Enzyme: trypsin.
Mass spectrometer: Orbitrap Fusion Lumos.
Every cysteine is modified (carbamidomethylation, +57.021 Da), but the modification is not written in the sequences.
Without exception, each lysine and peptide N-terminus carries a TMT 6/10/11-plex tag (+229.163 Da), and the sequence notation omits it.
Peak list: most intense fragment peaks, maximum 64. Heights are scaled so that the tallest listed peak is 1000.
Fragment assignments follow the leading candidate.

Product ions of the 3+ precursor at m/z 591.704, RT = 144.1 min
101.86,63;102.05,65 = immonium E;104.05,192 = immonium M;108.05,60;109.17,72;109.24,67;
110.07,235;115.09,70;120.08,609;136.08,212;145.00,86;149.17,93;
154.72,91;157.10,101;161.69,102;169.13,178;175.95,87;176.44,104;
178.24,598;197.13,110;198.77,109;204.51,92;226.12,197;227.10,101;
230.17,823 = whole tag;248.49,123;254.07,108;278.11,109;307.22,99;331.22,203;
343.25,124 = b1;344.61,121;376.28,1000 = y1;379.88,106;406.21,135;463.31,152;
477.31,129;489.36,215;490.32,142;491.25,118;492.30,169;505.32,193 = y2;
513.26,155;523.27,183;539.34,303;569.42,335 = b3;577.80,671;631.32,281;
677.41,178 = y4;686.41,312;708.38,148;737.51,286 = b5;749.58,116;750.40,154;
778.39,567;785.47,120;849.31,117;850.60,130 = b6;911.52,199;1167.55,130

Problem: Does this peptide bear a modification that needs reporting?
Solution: Yes. Present: oxidation on M7.

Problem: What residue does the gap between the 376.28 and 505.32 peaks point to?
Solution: The gap amounts to 129.04; the matching residue is glutamate (E) at residue mass 129.04.

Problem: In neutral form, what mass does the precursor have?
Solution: The value is 1772.090 Da, the product of (m/z − 1.00728) and 3.

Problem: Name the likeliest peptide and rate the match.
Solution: {"ILIPALM(+15.99)VTAEK": 0.99}

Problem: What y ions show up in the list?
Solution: y1, y2 and y4.